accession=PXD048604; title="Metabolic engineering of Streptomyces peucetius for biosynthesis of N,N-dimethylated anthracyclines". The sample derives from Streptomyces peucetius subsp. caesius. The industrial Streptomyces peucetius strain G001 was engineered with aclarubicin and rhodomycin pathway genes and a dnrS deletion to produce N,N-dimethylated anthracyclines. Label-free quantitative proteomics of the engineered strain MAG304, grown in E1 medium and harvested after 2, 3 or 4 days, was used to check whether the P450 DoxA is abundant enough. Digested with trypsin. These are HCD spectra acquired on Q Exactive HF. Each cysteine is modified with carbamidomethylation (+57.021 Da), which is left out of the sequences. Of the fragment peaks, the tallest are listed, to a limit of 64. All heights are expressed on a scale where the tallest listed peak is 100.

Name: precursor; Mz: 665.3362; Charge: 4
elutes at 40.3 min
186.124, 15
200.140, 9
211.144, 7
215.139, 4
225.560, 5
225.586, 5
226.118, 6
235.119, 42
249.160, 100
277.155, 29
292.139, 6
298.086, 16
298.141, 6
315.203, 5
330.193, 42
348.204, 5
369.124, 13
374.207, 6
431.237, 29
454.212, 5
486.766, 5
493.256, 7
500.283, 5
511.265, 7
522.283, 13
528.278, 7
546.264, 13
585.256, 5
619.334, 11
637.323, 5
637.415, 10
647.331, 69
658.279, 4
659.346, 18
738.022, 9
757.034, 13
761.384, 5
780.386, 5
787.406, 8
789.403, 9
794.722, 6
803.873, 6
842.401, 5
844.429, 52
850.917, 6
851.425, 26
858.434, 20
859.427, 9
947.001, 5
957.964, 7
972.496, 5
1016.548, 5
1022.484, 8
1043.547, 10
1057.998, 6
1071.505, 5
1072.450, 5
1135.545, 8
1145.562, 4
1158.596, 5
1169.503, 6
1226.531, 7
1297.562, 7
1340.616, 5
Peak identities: y3 = 431.24 | y4 = 546.26 | y5 = 659.35 | y6 = 787.41 | y7 = 844.43 | y8++ = 486.77 | y9 = 1043.55 | y9++ = 522.28 | y10 = 1158.60 | y15++ = 850.92 | y17++ = 957.96 | y18++ = 1022.48 | y19++ = 1058.00 | y20+++ = 738.02 | y21+++ = 757.03 | y22+++ = 794.72 | b2 = 277.16 | y15-NH3++ = 842.40 | a2 = 249.16 | int. KG = 186.12 | int. AK = 200.14 | int. GPA = 226.12 | int. PAE = 298.14
Interpretation: YILGPAEVDGRDVDDAKGQLDQQR (prob. 99%)
Theoretical neutral mass: 2657.3045 Da; Matched intensity: 47%; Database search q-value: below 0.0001; Order taken from the database: Y1-I2, V8-D9, G10-D14, Q22-R24